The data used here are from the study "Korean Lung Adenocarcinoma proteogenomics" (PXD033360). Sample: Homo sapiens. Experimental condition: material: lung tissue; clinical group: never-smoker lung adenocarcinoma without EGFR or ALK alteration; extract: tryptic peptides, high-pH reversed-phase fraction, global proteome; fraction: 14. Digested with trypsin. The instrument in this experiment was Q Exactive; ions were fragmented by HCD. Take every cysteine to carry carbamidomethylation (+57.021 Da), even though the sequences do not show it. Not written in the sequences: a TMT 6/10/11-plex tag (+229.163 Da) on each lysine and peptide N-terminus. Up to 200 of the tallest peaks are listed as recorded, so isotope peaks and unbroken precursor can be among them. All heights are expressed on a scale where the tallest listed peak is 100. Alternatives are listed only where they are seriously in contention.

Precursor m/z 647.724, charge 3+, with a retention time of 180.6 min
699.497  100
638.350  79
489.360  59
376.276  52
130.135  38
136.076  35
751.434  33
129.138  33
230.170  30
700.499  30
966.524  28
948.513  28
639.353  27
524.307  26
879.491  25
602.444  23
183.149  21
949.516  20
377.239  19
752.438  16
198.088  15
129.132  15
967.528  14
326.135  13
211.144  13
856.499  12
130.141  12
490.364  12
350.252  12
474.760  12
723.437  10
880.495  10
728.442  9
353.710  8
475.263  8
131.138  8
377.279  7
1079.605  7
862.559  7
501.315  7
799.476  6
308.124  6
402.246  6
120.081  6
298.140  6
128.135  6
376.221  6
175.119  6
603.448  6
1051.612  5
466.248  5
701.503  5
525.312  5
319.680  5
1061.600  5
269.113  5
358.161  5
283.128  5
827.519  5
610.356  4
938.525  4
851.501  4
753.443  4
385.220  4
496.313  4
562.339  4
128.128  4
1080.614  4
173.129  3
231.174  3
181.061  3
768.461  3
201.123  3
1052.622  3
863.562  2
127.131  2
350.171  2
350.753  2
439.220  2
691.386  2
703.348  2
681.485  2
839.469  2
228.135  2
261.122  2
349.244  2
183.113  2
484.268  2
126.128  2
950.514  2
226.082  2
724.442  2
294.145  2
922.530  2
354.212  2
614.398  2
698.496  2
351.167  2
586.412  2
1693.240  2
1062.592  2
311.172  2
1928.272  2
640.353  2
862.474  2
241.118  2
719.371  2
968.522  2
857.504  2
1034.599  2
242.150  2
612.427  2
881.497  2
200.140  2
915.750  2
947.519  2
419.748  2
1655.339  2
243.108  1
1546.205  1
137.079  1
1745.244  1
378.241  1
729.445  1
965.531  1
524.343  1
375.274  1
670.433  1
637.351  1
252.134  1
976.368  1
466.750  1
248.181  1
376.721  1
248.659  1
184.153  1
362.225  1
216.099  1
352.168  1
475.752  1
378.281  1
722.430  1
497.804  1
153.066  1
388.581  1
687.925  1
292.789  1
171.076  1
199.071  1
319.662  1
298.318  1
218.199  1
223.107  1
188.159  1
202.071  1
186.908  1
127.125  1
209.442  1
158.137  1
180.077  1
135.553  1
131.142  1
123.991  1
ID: FFNLQSLYPLLK, probability 0.99
Mods: only the fixed ones
Share of listed intensity explained: 80%
Bonds covered: 11 of 11
Organism: Homo sapiens
Measured neutral mass: 1940.150 Da
Explained peaks: 376.28: y1+; 489.36: y2+; 602.44: y3+; 699.50: y4+; 350.25: y4++; 862.56: y5+; 377.24: b1+; 524.31: b2+; 638.35: b3+; 751.43: b4+; 879.49: b5+; 966.52: b6+; 1079.61: b7+; 681.49: y4-H2O+; 862.47: b5-NH3+; 948.51: b6-H2O+; 1061.60: b7-H2O+; 349.24: a1+; 496.31: a2+; 610.36: a3+; 723.44: a4+; 851.50: a5+; 938.53: a6+; 1051.61: a7+; 173.13: int. SL-CO; 183.11: int. SL-H2O; 183.15: int. PL-CO; 198.09: int. QS-H2O; 200.14: int. NL-CO; 201.12: int. SL; 211.14: int. PL; 216.10: int. QS; 228.14: int. NL; 242.15: int. LQ; 261.12: int. YP; 120.08: immonium F; 136.08: immonium Y; 230.17: tag ion; 126.13: reporter ion; 127.13: reporter ion; 127.13: reporter ion; 128.13: reporter ion; 128.14: reporter ion; 129.13: reporter ion; 129.14: reporter ion; 130.14: reporter ion; 130.14: reporter ion; 131.14: reporter ion; 131.14: reporter ion; 137.08: immonium Y isotope; 184.15: int. PL-CO isotope; 231.17: tag ion isotope; 350.75: y4++ isotope; 377.28: y1+ isotope; 378.24: b1+ isotope; 378.28: y1+ 2nd isotope; 490.36: y2+ isotope; 525.31: b2+ isotope; 603.45: y3+ isotope; 639.35: b3+ isotope; 640.35: b3+ 2nd isotope; 700.50: y4+ isotope; 701.50: y4+ 2nd isotope; 724.44: a4+ isotope; 752.44: b4+ isotope; 753.44: b4+ 2nd isotope; 863.56: y5+ isotope; 880.50: b5+ isotope; 881.50: b5+ 2nd isotope; 949.52: b6-H2O+ isotope; 950.51: b6-H2O+ 2nd isotope; 967.53: b6+ isotope; 968.52: b6+ 2nd isotope; 1052.62: a7+ isotope; 1080.61: b7+ isotope